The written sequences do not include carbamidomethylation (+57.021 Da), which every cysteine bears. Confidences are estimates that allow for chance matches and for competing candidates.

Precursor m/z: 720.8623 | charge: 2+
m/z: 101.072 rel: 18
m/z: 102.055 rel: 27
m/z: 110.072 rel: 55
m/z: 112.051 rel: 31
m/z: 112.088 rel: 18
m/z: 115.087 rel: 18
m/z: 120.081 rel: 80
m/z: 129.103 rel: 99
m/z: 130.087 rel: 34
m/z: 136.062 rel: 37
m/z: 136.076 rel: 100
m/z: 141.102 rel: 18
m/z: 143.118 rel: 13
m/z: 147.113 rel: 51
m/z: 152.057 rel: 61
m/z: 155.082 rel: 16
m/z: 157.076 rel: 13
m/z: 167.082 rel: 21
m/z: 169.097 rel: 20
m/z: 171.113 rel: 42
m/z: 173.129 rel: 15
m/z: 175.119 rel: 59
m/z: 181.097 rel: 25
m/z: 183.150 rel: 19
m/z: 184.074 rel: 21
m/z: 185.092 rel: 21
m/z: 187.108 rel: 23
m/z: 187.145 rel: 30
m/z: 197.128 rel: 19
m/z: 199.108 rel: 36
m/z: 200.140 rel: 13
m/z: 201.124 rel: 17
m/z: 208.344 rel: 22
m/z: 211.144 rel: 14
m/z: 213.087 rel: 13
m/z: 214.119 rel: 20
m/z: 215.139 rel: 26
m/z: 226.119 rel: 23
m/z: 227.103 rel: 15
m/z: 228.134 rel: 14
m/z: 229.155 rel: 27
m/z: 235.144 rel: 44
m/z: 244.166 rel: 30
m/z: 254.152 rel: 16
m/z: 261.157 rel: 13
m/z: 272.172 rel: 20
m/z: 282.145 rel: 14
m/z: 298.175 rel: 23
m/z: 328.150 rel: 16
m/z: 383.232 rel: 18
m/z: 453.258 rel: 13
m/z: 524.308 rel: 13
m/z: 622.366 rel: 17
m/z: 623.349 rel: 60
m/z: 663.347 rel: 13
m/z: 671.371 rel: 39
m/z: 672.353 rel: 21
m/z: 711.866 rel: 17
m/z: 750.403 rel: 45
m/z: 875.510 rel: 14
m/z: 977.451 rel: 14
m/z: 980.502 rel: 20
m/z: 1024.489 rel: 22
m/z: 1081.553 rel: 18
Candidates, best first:
  VYPTTEPETYIK: 0.90
Modified residues: none
Formula: C67H101N13O22
Precursor mass error: -5.8 ppm
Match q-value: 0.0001
Source protein: NAD binding Rossmann fold oxidoreductase (NCU08882, Q7S754)
Protein positions: 313-324
Organism: Neurospora crassa
Residues whose order the peaks leave open: V1-P3, T5-E6, P7-E8, T9-I11
Marked peaks:
147.113 y1
524.308 y4
750.403 y6
980.502 y8
1081.553 y9
129.103 y1-H2O
130.087 y1-NH3
235.144 a2
711.866 p-H2O^2
102.055 E immonium
136.076 Y immonium

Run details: Species: Neurospora crassa. The sample: strain: FGSC 2489; genotype: wild type; medium: Vogel's salts, pre-grown on 2% sucrose; treatment: glucomannodextrins; dose: 2 mM; time: 2 minute; extract: IMAC phosphopeptide enrichment. Proteins were subjected to digestion with trypsin. Source instrument: Q Exactive.